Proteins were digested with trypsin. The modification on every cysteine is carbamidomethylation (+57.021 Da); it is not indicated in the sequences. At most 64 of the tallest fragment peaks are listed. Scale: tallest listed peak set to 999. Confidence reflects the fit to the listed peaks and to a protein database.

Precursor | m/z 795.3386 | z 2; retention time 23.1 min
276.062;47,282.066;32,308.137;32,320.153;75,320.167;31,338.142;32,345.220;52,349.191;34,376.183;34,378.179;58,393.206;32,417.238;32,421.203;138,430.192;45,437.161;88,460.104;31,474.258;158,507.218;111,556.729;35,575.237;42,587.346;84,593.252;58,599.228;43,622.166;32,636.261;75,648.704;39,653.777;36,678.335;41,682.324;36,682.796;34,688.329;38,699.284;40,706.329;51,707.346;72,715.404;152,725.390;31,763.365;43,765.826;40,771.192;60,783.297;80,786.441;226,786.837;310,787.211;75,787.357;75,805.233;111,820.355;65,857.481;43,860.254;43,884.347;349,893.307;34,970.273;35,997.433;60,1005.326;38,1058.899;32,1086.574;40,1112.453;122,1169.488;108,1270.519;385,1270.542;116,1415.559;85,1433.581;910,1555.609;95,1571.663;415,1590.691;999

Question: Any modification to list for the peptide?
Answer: Yes. Modification entry: oxidation on M9.

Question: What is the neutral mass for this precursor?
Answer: (m/z − 1.00728) × 2 = 1588.663 Da.

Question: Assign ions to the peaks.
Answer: 378.179 is y3+ +ACK; 507.218 is y4+ +E; 636.261 is y5+ +E; 783.297 is y6+ +M[Oxidation]; 884.347 is y7+ +T; 997.433 is y8+ +I; 1112.453 is y9+ +D; 556.729 is y9++; 1169.488 is y10+ +G; 1270.519 is y11+ +T; 1433.581 is y12+ +Y; 320.153 is b3+ +GVY; 421.203 is b4+ +T; 593.252 is b6+ +GD; 706.329 is b7+ +I; 1415.559 is y12-H2O+; 575.237 is b6-H2O+; 688.329 is b7-H2O+; 786.837 is parent-NH3++; 437.161 is internal YTGD

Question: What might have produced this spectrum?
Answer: GVYTGDITM[Oxidation]EEACK (99%)

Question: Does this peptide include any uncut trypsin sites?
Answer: No missed sites.

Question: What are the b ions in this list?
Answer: b3, b4, b6 and b7.

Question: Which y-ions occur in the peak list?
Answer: y3, y4, y5, y6, y7, y8, y9, y10, y11 and y12.

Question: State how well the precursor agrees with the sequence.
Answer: Theoretical m/z 795.3447; mass error -7.7 ppm.